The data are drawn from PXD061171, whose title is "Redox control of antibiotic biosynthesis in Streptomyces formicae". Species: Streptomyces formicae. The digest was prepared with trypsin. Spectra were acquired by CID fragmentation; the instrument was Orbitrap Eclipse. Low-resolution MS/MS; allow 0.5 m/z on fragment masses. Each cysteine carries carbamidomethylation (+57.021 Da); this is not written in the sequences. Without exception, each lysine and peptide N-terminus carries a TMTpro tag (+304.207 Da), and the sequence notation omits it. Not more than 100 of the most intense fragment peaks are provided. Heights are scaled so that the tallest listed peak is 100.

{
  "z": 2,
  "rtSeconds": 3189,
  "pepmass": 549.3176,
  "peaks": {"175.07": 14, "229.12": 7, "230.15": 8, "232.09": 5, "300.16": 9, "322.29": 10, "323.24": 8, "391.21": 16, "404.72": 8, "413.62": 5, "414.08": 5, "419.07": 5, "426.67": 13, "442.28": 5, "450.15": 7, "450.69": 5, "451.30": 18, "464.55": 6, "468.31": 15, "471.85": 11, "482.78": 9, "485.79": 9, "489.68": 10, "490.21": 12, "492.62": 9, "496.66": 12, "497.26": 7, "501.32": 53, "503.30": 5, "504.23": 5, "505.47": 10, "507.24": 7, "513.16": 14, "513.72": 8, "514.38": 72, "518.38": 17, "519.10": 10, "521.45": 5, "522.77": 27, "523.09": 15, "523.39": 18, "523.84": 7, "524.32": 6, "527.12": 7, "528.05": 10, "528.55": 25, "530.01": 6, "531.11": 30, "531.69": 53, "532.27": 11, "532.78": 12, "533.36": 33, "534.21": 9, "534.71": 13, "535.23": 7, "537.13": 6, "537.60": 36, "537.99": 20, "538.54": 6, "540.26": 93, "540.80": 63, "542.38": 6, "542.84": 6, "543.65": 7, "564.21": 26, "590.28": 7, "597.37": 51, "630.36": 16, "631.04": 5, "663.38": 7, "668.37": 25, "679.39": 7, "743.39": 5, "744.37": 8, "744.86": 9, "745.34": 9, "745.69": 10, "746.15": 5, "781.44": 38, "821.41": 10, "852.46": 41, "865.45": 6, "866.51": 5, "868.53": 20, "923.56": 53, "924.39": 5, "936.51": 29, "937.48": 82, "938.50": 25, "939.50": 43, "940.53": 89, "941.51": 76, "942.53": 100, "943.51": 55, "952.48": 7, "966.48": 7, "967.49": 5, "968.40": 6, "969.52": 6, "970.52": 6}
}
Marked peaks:
175.07	y1
229.12	y2-NH3
300.16	y3-NH3
468.31	b1
501.32	y5
540.26	precursor-H2O++
597.37	b2
630.36	y6
668.37	b3
781.44	b4
852.46	b5
923.56	b6
924.39	b6 iso1
Rank 1: YEALAAR
Estimated confidence: 80%
Other possibilities: YEAIAAR (confidence 15%)
Mass alone cannot separate the I and L versions.